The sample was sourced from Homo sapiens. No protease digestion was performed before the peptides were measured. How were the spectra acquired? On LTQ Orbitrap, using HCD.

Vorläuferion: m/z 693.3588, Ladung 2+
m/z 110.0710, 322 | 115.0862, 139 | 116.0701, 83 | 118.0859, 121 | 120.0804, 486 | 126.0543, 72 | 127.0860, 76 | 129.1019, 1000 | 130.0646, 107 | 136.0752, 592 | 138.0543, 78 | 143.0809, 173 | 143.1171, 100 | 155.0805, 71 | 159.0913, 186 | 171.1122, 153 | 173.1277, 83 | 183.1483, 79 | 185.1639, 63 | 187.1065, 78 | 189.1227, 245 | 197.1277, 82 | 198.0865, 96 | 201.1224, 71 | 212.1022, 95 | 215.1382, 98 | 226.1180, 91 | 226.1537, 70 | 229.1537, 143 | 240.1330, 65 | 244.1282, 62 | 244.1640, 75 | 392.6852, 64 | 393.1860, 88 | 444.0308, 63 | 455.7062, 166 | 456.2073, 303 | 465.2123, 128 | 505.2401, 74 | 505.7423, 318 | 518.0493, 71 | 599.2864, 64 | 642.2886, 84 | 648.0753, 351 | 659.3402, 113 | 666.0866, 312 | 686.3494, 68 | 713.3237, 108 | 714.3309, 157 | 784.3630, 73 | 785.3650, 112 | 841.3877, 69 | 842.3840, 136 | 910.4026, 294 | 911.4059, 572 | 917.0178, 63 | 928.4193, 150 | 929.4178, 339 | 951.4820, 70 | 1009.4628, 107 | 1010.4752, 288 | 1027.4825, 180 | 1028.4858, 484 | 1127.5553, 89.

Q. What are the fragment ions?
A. {"y1": 118.09, "y2-H2O": 171.11, "y2": 189.12, "b2": 212.10, "internal-GSV-H2O": 226.12, "internal-GSV": 244.13, "internal-PPSM[Oxidation]VA": 599.29, "b6": 642.29, "b7": 713.32, "b8": 784.36, "b9": 841.39, "b10-H2O": 910.40, "b10": 928.42, "b11": 1027.48}

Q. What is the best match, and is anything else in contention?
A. NPPSM[Oxidation]VAAGSVVAAV (99%)

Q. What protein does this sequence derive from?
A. G1/S-specific cyclin-D1 (CCND1, P24385), residues 198 to 212.

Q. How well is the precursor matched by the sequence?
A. The deviation from the calculated m/z of 693.3583 is +0.7 ppm.

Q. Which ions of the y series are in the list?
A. y1 and y2.